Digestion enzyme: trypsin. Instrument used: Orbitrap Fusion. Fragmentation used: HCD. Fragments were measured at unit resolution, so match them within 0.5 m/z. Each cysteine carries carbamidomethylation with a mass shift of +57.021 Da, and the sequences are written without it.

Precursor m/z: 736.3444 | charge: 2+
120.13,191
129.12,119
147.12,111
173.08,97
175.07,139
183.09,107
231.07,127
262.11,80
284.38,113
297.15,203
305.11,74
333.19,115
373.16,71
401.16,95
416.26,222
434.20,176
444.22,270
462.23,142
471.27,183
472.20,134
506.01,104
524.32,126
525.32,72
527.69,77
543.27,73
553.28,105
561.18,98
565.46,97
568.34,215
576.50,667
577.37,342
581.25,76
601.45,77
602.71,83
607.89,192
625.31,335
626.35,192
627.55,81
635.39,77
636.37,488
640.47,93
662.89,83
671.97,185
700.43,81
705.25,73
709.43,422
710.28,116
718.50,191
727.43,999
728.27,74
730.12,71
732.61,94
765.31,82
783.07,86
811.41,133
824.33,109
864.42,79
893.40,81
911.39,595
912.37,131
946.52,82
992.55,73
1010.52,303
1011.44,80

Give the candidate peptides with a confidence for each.
EAGGFVSDFRGSDK (prob. 99%)

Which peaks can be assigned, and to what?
[(120.13, "imm. F"), (129.12, "y1-H2O"), (147.12, "y1"), (173.08, "a2"), (183.09, "b2-H2O"), (262.11, "y2"), (297.15, "b4-H2O"), (434.20, "a5"), (444.22, "b5-H2O"), (462.23, "b5"), (506.01, "y9++"), (543.27, "b6-H2O"), (561.18, "b6"), (607.89, "y11++"), (636.37, "y12++"), (671.97, "y13++"), (709.43, "y6"), (710.28, "y6 isotope"), (727.43, "precursor-H2O++"), (824.33, "y7"), (911.39, "y8"), (912.37, "y8 isotope"), (992.55, "y9-H2O"), (1010.52, "y9"), (1011.44, "y9 isotope")]

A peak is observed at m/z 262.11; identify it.
The signal at m/z 262.11 is annotated y2: the last 2 residues (DK), charge 1+.

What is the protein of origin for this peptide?
Inositol-1-monophosphatase (HKX05_02190, A0A147J205, Sphingomonas sanguinis), residues 230 to 243; number of other genes with the same peptide: 1.